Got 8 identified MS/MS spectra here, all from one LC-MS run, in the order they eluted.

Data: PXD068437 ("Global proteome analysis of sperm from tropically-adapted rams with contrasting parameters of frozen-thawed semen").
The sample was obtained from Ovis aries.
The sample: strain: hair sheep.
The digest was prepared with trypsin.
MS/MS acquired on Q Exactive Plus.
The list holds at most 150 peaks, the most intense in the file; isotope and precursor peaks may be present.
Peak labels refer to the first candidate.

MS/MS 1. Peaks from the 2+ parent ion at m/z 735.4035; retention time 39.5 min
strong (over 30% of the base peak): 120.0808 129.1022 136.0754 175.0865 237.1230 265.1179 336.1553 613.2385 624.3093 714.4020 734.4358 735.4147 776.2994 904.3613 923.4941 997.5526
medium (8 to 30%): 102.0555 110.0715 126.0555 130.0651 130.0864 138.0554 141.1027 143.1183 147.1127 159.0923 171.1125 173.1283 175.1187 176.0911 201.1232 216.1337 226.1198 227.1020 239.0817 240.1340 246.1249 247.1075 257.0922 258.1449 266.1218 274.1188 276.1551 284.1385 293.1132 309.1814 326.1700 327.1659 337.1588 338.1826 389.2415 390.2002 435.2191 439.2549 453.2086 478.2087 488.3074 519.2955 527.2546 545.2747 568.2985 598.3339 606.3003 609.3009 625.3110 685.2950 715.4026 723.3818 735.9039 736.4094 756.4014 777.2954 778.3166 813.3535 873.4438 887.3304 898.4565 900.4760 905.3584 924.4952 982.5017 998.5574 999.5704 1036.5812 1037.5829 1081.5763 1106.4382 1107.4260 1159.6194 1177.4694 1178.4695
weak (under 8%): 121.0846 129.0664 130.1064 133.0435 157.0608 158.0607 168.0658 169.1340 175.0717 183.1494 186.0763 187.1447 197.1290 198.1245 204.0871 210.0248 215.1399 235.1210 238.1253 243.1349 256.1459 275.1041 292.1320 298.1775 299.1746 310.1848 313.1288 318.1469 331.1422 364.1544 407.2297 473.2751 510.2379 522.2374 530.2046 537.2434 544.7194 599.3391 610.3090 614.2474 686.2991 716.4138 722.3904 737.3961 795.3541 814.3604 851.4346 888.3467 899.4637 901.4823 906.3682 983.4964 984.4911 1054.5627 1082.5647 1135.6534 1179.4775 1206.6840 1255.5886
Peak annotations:
147.1127  y1 +K
276.1551  y2 +E
389.2415  y3 +L
488.3074  y4 +V
714.4020  y6 +PE
900.4760  y7 +W
171.1125  b2 +LG
258.1449  b3 +S
473.2751  b5 +SK
756.4014  b7 +PW
982.5017  b9 +PE
1081.5763  b10 +V
129.1022  y1-H2O
130.0864  y1-NH3
240.1340  b3-H2O
327.1659  b4-H2O
143.1183  a2
102.0555  imm E
159.0923  imm W
130.1064  y1-H2O iso1
715.4026  y6 iso1
901.4823  y7 iso1
983.4964  b9 iso1
984.4911  b9 iso2
Candidate peptides: {"LGSSKPWPEVLEK": "confident, 99%"}
Neutral mass: 1468.792 Da

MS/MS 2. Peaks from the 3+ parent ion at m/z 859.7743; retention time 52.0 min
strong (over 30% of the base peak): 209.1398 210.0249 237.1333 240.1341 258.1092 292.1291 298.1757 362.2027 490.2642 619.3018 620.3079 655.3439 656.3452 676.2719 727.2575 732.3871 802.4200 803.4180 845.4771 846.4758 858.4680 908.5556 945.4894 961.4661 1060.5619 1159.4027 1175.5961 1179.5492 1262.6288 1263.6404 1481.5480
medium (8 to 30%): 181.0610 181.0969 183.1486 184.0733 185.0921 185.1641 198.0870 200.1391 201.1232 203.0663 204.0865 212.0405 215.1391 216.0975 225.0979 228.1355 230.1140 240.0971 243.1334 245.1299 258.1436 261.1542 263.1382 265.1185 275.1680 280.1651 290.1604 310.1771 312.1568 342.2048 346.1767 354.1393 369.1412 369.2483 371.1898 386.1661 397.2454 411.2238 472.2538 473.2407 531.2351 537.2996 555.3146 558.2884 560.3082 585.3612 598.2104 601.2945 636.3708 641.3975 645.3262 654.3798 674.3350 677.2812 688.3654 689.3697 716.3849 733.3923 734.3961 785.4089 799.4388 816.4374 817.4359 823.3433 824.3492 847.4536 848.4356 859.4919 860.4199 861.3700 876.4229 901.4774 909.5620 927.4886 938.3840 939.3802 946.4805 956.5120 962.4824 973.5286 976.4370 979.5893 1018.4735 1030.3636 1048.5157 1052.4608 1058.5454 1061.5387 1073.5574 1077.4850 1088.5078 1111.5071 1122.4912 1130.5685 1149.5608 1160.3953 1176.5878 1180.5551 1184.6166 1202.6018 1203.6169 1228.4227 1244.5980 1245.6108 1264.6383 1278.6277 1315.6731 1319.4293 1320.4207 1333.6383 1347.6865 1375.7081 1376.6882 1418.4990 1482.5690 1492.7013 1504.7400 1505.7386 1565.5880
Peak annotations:
275.1680  y2 +QK
362.2027  y3 +S
490.2642  y4 +Q
619.3018  y5 +E
732.3871  y6 +I
845.4771  y7 +L
973.5286  y8 +Q
1060.5619  y9 +S
1175.5961  y10 +D
1262.6288  y11 +S
1375.7081  y12 +L
688.3654  y12 2+
1504.7400  y13 +E
962.4824  y16 2+ +YQQ
258.1436  b2 +EK
555.3146  b5 +PSI
654.3798  b6 +V
817.4359  b7 +Y
945.4894  b8 +Q
1073.5574  b9 +Q
1202.6018  b10 +E
1315.6731  b11 +L
472.2538  y4-H2O
473.2407  y4-NH3
601.2945  y5-H2O
956.5120  y8-NH3
1244.5980  y11-H2O
1245.6108  y11-NH3
240.1341  b2-H2O
537.2996  b5-H2O
636.3708  b6-H2O
799.4388  b7-H2O
927.4886  b8-H2O
1184.6166  b10-H2O
280.1651  PSI-H2O internal
298.1757  PSI internal
371.1898  QEL internal
386.1661  QQE internal
397.2454  PSIV internal
560.3082  PSIVY internal
620.3079  y5 iso1
733.3923  y6 iso1
734.3961  y6 iso2
846.4758  y7 iso1
1263.6404  y11 iso1
1264.6383  y11 iso2
1505.7386  y13 iso1
Candidate peptides: {"EKPSIVYQQELSDSQLIEQSQK": "confident, 99%"}
Neutral mass: 2576.301 Da

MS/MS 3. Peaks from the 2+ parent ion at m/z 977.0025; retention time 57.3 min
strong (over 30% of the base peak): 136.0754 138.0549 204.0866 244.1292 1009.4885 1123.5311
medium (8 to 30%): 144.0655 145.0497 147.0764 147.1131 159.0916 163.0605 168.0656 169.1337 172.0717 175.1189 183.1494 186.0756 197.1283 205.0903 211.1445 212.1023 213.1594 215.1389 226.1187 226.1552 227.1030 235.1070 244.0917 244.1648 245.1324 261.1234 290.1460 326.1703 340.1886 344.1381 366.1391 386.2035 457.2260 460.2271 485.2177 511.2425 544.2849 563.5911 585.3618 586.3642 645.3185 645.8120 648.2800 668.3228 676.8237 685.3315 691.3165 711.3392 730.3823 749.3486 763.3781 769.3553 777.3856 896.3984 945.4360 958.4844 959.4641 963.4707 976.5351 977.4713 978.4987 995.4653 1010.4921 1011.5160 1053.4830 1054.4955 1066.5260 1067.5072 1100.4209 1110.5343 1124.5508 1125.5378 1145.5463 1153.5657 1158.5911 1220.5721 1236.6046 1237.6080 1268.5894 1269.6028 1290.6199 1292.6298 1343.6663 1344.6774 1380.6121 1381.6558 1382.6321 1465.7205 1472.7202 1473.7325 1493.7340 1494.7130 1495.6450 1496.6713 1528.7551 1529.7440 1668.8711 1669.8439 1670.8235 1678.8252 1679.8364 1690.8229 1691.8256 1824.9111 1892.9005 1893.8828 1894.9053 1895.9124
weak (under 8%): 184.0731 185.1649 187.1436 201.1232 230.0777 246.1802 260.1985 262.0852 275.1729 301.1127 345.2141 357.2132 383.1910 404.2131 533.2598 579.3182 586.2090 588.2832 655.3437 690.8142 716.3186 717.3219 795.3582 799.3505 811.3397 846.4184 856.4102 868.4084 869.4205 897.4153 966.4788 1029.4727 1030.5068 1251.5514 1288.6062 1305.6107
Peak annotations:
147.1131  y1 +K
244.1648  y2 +P
345.2141  y3 +T
579.3182  y5 +SF
1158.5911  y10
1343.6663  y12 +GQ
1472.7202  y13 +E
1668.8711  y15 +PV
172.0717  b2 +GN
226.1552  y2-H2O
777.3856  b8-H2O
136.0754  imm Y
1344.6774  y12 iso1
1473.7325  y13 iso1
Candidate peptides: {"GNIPVEGQTTYTISFTPK": "probable, 90%"}
Protein match: Stabilizer of axonemal microtubules 1 (JEQ12_009204, A0A836AFM1)
Location: 400-417
Neutral mass: 1951.990 Da
Looks chimeric with: VLNNM(ox)EIGASLFDEEGAK, charge 2, m/z 976.97; its peaks: b2 213.1594, y3 275.1729, y4 404.2131, b5 588.2832, y6 648.2800, b6 717.3219, y9 995.4653, y12 1236.6046

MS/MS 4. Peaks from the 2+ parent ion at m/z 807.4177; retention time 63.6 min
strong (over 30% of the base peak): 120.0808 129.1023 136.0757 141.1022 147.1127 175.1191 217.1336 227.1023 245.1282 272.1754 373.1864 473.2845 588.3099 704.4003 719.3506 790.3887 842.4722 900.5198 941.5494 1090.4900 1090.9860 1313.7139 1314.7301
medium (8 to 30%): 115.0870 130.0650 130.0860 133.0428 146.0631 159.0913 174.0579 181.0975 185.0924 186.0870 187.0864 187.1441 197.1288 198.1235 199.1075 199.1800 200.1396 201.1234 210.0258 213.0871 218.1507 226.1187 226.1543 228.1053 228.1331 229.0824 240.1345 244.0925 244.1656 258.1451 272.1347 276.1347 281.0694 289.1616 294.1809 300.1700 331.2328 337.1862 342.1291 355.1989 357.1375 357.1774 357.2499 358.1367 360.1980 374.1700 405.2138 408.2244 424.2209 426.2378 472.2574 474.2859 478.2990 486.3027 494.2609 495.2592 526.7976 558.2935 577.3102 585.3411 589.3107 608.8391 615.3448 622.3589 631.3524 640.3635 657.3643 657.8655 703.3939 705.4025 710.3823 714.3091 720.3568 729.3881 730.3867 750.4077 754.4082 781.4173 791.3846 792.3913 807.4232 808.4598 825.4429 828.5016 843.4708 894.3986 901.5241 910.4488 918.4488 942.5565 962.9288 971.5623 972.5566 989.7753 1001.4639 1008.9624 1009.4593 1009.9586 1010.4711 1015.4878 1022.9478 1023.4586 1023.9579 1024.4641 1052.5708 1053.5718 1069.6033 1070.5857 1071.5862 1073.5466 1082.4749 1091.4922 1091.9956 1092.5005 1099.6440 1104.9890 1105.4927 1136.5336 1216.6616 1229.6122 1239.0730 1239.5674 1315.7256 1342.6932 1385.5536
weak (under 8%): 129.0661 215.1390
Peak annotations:
147.1127  y1 +K
218.1507  y2 +A
331.2328  y3 +L
478.2990  y4 +F
704.4003  y6 +PE
900.5198  y8 +PV
971.5623  y9 +A
1099.6440  y10 +K
174.0579  b1 +(ac)-M
714.3091  b6
910.4488  b8 +PV
1136.5336  b10 +PE
129.1023  y1-H2O
130.0860  y1-NH3
200.1396  y2-H2O
201.1234  y2-NH3
146.0631  a1
120.0808  imm F
705.4025  y6 iso1
901.5241  y8 iso1
Candidate peptides: {"(ac)-MDPEKAPVPEFLAK": "confident, 98%"}
Neutral mass: 1612.821 Da

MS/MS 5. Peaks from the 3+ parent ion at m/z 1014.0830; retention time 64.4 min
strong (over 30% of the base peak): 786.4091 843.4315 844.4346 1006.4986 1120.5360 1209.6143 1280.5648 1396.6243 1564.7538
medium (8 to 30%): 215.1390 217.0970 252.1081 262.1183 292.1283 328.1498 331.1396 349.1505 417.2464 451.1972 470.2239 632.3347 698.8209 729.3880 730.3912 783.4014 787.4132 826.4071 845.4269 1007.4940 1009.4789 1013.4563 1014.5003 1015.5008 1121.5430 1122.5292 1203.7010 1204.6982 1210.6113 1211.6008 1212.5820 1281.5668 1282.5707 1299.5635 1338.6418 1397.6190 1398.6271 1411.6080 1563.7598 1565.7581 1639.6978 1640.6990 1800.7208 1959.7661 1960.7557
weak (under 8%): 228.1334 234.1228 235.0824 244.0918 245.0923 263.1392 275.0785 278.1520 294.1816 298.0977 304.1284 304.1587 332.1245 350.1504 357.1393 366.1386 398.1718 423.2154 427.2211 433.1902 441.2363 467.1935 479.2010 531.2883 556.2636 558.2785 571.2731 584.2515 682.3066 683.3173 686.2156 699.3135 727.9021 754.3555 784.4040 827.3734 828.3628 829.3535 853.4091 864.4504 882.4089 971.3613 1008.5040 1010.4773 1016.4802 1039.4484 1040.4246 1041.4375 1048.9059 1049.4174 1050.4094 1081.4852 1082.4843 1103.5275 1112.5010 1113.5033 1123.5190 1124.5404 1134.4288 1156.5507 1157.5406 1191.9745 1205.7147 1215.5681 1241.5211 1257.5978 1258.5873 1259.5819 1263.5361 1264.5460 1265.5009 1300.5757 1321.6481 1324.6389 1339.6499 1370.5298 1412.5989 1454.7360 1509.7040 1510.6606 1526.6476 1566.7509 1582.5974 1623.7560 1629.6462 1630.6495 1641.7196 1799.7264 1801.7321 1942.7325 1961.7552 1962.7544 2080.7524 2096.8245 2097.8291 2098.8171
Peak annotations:
304.1587  y2 +ER
417.2464  y3 +L
531.2883  y4 +N
632.3347  y5 +T
729.3880  y6 +P
786.4091  y7 +G
843.4315  y8 +G
1006.4986  y9 +Y
1120.5360  y10 +N
1280.5648  y11 +C(cam)
1411.6080  y12 +M
1639.6978  y15 +GGN
1799.7264  y16 +C(cam)
1959.7661  y17 +C(cam)
2096.8245  y18 +H
1048.9059  y18 2+
262.1183  b2 +FN
349.1505  b3 +S
1081.4852  b8
1241.5211  b9 +C(cam)
1629.6462  b13
826.4071  y8-NH3
1263.5361  y11-NH3
1942.7325  y17-NH3
245.0923  b2-NH3
331.1396  b3-H2O
332.1245  b3-NH3
234.1228  a2
228.1334  NL internal
275.0785  C(cam)N internal
298.0977  HC(cam) internal
350.1504  YW internal
398.1718  SFY internal
423.2154  WVH internal
584.2515  SFYW internal
730.3912  y6 iso1
787.4132  y7 iso1
844.4346  y8 iso1
1007.4940  y9 iso1
1008.5040  y9 iso2
1082.4843  b8 iso1
1121.5430  y10 iso1
1264.5460  y11-NH3 iso1
1281.5668  y11 iso1
1282.5707  y11 iso2
1630.6495  b13 iso1
1640.6990  y15 iso1
1800.7208  y16 iso1
1801.7321  y16 iso2
1960.7557  y17 iso1
1961.7552  y17 iso2
1962.7544  y17 iso3
2097.8291  y18 iso1
2098.8171  y18 iso2
Candidate peptides: {"FNSFYWVHC(cam)C(cam)GGNMC(cam)NYGGPTNLER": "confident, 99%"}
Neutral mass: 3039.227 Da

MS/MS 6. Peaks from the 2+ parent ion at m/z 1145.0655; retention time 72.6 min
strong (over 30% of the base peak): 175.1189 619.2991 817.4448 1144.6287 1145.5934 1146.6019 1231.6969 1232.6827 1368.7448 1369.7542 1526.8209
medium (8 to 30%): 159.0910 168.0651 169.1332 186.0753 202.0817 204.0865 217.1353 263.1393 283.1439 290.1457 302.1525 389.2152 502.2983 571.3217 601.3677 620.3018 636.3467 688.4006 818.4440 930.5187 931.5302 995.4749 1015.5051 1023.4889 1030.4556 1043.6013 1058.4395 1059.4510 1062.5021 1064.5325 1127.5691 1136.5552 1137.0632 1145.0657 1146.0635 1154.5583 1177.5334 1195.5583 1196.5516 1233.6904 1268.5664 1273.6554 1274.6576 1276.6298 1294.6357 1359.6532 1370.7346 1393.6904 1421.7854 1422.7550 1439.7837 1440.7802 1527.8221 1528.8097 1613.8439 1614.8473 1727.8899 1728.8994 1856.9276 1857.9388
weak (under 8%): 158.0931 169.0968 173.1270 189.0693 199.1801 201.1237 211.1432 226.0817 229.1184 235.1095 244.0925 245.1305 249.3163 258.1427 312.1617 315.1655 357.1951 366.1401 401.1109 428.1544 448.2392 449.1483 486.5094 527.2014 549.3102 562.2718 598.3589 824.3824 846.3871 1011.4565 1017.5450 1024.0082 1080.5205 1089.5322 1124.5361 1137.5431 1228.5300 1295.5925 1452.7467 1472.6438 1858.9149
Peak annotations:
175.1189  y1 +R
290.1457  y2 +D
389.2152  y3 +V
502.2983  y4 +L
601.3677  y5 +V
688.4006  y6 +S
817.4448  y7 +E
930.5187  y8 +I
1043.6013  y9 +L
1231.6969  y11 +ST
1368.7448  y12 +H
1439.7837  y13 +A
1526.8209  y14 +S
1613.8439  y15 +S
1727.8899  y16 +N
1856.9276  y17 +E
245.1305  b2 +LM
302.1525  b3 +G
1058.4395  b10
158.0931  y1-NH3
1421.7854  y13-H2O
1422.7550  y13-NH3
217.1353  a2
1136.5552  precursor-NH3 2+
1145.0657  precursor 2+
189.0693  MG internal
202.0817  NS internal
226.0817  EN-H2O internal
244.0925  EN internal
449.1483  MGME internal
818.4440  y7 iso1
931.5302  y8 iso1
1059.4510  b10 iso1
1137.0632  precursor-NH3 2+ iso1
1369.7542  y12 iso1
1440.7802  y13 iso1
1527.8221  y14 iso1
1614.8473  y15 iso1
1728.8994  y16 iso1
1857.9388  y17 iso1
Candidate peptides: {"LMGMENSSAHSTLIESVLVDR": "confident, 99%"}
Protein match: Calicin (JEQ12_009030, A0A6P7DQ58)
Location: 240-260
Neutral mass: 2288.116 Da

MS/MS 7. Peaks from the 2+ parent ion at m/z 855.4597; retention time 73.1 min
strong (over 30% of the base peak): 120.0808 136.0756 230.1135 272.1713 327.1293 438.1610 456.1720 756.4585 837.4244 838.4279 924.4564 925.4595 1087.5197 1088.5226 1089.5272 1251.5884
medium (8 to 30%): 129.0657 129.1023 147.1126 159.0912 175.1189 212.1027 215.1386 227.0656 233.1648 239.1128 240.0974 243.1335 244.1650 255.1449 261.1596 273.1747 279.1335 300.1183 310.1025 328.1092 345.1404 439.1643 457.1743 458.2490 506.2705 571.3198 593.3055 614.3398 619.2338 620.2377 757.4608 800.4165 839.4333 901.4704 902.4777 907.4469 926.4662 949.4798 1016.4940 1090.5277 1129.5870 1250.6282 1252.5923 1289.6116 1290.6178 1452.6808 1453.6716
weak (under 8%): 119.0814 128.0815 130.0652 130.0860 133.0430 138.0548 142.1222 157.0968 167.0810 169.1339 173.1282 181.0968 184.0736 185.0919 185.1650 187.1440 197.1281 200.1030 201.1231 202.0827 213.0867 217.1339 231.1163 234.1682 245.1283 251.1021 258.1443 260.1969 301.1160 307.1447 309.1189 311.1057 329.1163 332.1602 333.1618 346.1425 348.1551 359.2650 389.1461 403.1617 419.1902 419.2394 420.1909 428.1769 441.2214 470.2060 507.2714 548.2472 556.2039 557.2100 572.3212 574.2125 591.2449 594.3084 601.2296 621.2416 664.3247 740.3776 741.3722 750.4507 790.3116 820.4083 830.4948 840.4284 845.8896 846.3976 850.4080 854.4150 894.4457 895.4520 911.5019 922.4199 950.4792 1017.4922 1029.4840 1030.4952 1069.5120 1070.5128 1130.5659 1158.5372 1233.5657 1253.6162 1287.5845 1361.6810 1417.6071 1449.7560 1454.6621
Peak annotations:
147.1126  y1 +K
260.1969  y2 +L
359.2650  y3 +V
830.4948  y7
1449.7560  y13
261.1596  b2 +FL
129.1023  y1-H2O
130.0860  y1-NH3
233.1648  a2
120.0808  imm F
234.1682  a2 iso1
Candidate peptides: {"FLAQGDTFTQLEVLK": "probable, 90%"}
Neutral mass: 1708.905 Da

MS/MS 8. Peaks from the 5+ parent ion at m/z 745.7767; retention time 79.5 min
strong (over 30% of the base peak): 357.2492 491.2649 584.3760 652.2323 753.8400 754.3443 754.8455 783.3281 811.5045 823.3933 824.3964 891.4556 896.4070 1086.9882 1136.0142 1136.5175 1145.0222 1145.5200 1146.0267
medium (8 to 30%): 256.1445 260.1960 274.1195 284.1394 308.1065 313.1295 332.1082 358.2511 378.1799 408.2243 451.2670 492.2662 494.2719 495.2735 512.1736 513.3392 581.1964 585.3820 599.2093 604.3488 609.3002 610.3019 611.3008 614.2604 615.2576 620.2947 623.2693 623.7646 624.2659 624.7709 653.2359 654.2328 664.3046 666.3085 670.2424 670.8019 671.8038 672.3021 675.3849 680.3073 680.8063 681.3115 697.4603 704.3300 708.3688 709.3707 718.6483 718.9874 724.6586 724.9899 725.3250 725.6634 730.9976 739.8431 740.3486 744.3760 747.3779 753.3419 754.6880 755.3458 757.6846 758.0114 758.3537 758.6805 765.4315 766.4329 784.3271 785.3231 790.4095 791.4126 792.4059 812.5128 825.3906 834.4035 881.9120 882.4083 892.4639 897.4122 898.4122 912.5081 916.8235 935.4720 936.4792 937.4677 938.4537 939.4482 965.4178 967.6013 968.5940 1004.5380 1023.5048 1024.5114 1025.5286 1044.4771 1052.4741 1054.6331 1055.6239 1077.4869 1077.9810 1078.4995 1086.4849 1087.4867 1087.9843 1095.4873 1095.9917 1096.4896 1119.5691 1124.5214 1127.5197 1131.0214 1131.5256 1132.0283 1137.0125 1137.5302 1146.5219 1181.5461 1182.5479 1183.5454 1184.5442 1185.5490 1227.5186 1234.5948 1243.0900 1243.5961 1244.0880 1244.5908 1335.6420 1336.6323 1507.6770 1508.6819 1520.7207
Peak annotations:
260.1960  y2 +LK
357.2492  y3 +P
513.3392  y5 +GV
584.3760  y6 +A
697.4603  y7 +I
811.5045  y8 +N
967.6013  y10 +GV
1054.6331  y11 +S
451.2670  b4
704.3300  b12 2+
1520.7207  b13 +L
1095.4873  b20 2+
1145.0222  b21 2+ +V
1243.0900  b23 2+ +PV
1086.4849  b20-H2O 2+
1136.0142  b21-H2O 2+
358.2511  y3 iso1
585.3820  y6 iso1
812.5128  y8 iso1
1086.9882  b20-H2O 2+ iso1
1087.4867  b20-H2O 2+ iso2
1087.9843  b20-H2O 2+ iso3
1095.9917  b20 2+ iso1
1096.4896  b20 2+ iso2
1136.5175  b21-H2O 2+ iso1
1137.0125  b21-H2O 2+ iso2
1145.5200  b21 2+ iso1
1146.0267  b21 2+ iso2
1146.5219  b21 2+ iso3
1243.5961  b23 2+ iso1
1244.0880  b23 2+ iso2
1244.5908  b23 2+ iso3
Candidate peptides: {"LSIHSESC(cam)HGWILGEHGDSSVPVWSGVNIAGVPLK": "probable, 90%"}
Protein match: Lactate dehydrogenase A like 6B (LDHAL6B, A0AC11ERU4)
Location: 227-261
Neutral mass: 3723.847 Da